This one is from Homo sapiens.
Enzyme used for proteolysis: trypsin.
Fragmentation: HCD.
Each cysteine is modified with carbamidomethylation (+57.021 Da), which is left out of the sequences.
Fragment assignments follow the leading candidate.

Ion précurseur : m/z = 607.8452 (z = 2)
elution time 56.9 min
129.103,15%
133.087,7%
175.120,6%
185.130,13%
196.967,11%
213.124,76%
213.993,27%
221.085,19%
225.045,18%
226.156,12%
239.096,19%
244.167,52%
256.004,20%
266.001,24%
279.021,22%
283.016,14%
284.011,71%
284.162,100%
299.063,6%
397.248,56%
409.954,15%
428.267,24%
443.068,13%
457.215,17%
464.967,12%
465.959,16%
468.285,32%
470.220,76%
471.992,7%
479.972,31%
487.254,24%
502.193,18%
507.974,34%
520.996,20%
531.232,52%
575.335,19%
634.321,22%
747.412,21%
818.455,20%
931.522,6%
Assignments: 284.16 is b3, 213.12 is b2, 397.25 is b4, 244.17 is y2, 468.29 is b5, 487.25 is y5, 634.32 is y6, 747.41 is y7, 818.46 is y8, 129.10 is y1-H2O, 185.13 is a2, 226.16 is y2-H2O, 931.52 is y9
Candidates, best first: {"(ac)-GLALALFGGEPK": "99%"}
PTMs: acetylation on the N-terminus
Formula: C57H91N13O16
Monoisotopic mass: 1213.6707 Da
Precursor error: +4.3 ppm
Cleavages seen: 7 of 11
Species: Homo sapiens
Precursor neutral mass: 1213.676 Da
Stretches of unproven order: G1-L2, G8-E10, P11-K12